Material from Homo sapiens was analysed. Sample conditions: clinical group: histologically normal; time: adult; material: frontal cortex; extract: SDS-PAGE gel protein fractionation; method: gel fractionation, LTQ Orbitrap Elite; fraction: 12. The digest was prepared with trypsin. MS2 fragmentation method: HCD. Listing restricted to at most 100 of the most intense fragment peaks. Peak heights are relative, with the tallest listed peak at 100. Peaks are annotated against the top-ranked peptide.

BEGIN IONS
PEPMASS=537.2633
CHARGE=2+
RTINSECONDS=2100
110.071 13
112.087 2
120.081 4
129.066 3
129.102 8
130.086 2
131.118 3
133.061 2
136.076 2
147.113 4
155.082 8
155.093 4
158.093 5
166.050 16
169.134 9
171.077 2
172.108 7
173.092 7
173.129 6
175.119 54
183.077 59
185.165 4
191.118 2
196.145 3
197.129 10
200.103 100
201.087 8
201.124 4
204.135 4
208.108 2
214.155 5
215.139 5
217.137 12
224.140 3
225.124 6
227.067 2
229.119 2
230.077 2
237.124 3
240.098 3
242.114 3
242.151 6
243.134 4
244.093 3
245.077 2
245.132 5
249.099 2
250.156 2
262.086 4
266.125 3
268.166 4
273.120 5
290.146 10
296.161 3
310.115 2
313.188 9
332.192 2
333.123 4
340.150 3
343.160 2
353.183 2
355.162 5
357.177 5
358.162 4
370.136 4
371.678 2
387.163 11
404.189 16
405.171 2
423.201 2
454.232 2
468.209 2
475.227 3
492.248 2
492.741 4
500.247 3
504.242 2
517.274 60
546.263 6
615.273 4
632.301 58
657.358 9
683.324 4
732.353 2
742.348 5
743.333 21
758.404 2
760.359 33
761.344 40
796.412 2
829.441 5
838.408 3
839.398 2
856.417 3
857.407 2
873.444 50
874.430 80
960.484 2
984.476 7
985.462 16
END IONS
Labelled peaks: [(112.09, "Imm-R-NH3"), (158.09, "y1-NH3"), (172.11, "a2"), (175.12, "y1"), (183.08, "b2-NH3"), (200.10, "b2"), (201.12, "internal-DL-CO"), (214.16, "internal-QL-CO"), (215.14, "internal-LQ[Deamidated]-CO"), (229.12, "internal-DL"), (230.08, "internal-ND"), (242.15, "internal-QL"), (243.13, "internal-LQ[Deamidated]"), (245.08, "internal-Q[Deamidated]D"), (273.12, "y2-NH3"), (290.15, "y2"), (296.16, "b3-NH3"), (313.19, "b3"), (343.16, "internal-DLN"), (358.16, "internal-LQ[Deamidated]D"), (387.16, "y3-NH3"), (404.19, "y3"), (492.74, "y8-H2O^2"), (500.25, "y4-NH3"), (517.27, "y4"), (615.27, "y5-NH3"), (632.30, "y5"), (743.33, "y6-H2O"), (761.34, "y6"), (856.42, "y7-H2O"), (857.41, "y7-NH3"), (874.43, "y7"), (984.48, "y8-H2O"), (985.46, "y8-NH3")]
Best candidate: AQLQ[Deamidated]DLNDR, secure
Mods: deamidation on Q4
Elemental formula: C43H72N14O18
Calculated mass: 1072.5149 Da
Bond coverage: 7 of 8
Protein: Neurofilament light polypeptide (NEFL, P07196)
Neutral mass: 1072.512 Da